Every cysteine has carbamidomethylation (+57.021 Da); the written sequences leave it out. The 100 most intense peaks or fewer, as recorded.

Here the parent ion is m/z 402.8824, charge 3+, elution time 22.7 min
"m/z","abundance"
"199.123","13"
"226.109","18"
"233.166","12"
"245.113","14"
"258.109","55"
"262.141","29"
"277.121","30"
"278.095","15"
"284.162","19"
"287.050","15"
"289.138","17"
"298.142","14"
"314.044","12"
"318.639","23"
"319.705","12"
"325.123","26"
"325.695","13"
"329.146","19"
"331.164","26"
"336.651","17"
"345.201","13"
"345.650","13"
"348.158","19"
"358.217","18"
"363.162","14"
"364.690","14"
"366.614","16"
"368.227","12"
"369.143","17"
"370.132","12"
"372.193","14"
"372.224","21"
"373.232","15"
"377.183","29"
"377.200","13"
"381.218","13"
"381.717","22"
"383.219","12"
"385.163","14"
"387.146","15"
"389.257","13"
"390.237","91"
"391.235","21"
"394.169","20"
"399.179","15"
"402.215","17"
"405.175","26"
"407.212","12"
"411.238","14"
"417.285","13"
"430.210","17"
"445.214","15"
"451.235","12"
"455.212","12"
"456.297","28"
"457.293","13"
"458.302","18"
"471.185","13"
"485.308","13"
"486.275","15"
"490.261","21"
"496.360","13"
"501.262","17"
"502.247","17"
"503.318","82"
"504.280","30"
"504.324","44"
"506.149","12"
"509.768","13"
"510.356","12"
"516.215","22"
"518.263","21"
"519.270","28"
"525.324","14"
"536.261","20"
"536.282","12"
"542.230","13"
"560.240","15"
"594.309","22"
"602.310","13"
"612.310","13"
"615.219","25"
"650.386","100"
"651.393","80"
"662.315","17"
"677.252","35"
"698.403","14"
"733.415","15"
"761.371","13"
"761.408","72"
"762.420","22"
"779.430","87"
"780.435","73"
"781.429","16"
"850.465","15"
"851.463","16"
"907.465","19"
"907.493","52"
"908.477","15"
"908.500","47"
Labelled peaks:
262.141: y2 +DK
390.237: y3 +K
503.318: y4 +I
650.386: y5 +F
325.695: y5²⁺
779.430: y6 +E
850.465: y7 +A
907.493: y8 +G
245.113: y2-NH3
372.224: y3-H2O
485.308: y4-H2O
761.408: y6-H2O
381.218: y6-H2O²⁺
509.768: y9-H2O²⁺
258.109: int. AEG
329.146: int. AEGA
348.158: int. AEF
389.257: int. FIK
405.175: int. GAEF
504.280: int. FIKD
504.324: y4 13C
651.393: y5 13C
780.435: y6 13C
851.463: y7 13C
908.500: y8 13C
Proposed sequence: VAEGAEFIKDK
Posterior probability: 0.99
Formula: C54H87N13O18; Theoretical neutral mass: 1205.6292 Da; Matched intensity: 45%; Cleavages seen: 7 of 10; Residues whose order the peaks leave open: V1-E3, D10-K11

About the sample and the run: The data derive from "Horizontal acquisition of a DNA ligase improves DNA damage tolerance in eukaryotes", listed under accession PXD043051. Species: Adineta vaga. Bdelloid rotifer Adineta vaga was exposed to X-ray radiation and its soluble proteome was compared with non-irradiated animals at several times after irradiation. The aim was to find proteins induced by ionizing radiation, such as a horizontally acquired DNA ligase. Conditions of this sample: material: whole animal soluble protein extract. Protease: trypsin. Spectra were acquired on timsTOF Pro.